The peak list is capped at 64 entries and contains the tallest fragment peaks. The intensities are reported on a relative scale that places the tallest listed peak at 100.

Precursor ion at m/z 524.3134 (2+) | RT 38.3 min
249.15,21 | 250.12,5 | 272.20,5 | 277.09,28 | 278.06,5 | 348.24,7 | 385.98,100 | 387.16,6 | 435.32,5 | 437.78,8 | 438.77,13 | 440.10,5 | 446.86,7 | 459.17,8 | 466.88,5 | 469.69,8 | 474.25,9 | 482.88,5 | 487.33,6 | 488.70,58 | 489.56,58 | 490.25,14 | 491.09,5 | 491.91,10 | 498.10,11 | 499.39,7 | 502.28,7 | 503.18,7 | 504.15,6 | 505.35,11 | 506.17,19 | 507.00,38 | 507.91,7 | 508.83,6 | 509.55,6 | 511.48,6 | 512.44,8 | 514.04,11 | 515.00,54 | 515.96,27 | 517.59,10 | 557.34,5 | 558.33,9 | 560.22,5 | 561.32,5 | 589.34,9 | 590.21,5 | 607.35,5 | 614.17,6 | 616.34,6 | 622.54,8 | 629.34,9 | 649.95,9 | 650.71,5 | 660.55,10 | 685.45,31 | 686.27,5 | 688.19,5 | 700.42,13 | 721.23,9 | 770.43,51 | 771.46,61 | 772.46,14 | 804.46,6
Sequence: YLAAAVVVNK
Confidence in the match: 99%
Modified residues: none; Chemical formula: C49H82N12O13; Calculated monoisotopic mass: 1046.6124 Da; Precursor mass error: -0.2 ppm; Share of listed intensity explained: 26%; Cleavages seen: 5 of 9; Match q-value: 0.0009; Measured neutral mass: 1046.612 Da
Peak identities: a2 (249.15), b2 (277.09), b3 (348.24), b5 (490.25), b5 isotope (491.09), precursor-H2O^2+ (515.00), y5 (558.33), b6 (589.34), y6 (629.34), y7 (700.42), y8 (771.46), y8 isotope (772.46)

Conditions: Enzyme: trypsin. Tandem mass spectra were obtained by CID. Fragments were measured at unit resolution, so match them within 0.5 m/z.